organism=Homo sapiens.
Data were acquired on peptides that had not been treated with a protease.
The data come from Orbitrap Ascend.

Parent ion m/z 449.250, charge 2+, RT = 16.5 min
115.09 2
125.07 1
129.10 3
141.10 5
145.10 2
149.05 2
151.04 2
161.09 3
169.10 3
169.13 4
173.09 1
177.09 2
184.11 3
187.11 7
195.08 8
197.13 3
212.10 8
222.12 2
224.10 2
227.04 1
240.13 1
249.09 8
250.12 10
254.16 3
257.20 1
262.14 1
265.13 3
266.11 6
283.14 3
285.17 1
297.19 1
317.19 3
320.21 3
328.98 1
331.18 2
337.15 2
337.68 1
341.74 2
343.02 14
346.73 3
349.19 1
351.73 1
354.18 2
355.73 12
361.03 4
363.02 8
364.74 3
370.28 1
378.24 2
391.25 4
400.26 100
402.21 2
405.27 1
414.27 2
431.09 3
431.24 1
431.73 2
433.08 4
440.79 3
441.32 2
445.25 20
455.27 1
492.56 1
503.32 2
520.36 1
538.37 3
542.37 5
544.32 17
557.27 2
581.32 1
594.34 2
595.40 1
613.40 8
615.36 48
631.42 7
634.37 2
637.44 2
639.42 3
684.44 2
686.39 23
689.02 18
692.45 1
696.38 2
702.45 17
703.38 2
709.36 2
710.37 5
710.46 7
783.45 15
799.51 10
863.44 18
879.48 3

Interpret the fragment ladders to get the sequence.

The neutral mass is 896.485 Da for the 2+ precursor at m/z 449.250.

y series, read from the C-terminus, starting from water plus a proton (19.018):
y2 161.09: +142.07 = possibly A + A
y3 317.19: +156.10 = R
y4 445.25: +128.06 = Q
y5 544.32: +99.07 = V
y6 615.36: +71.04 = A
y7 686.39: +71.03 = A
y8 783.45: +97.06 = P
From: last y ion; to: whole peptide (MH+); difference: 114.04 = N

Reading the b ions from the N-terminus, with a proton (1.007) as the start:
b2 212.10: +211.09 = possibly N + P
b3 283.14: +71.04 = A
b4 354.18: +71.04 = A

Sequence with mass gaps: NPAAVQR<gap 142.07>.

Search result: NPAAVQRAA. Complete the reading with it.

AA weighs 142.074, for the gap of 142.07.
Calculated mass 896.483 Da; observed 896.485 Da.

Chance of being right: 99%
Marked peaks: 161.09 is y2, 184.11 is a2, 195.08 is b2-NH3, 212.10 is b2, 240.13 is int PAA, 265.13 is b3-H2O, 266.11 is b3-NH3, 283.14 is b3, 317.19 is y3, 337.15 is b4-NH3, 354.18 is b4, 445.25 is y4, 455.27 is int AVQR, 544.32 is y5, 615.36 is y6, 686.39 is y7, 783.45 is y8
Apparently also in the isolation window: VPAKKITAA/2 at m/z 449.79, with 197.13 is b2, 262.14 is y3, 503.32 is y5, 631.42 is y6, 637.44 is b6, 702.45 is y7, 799.51 is y8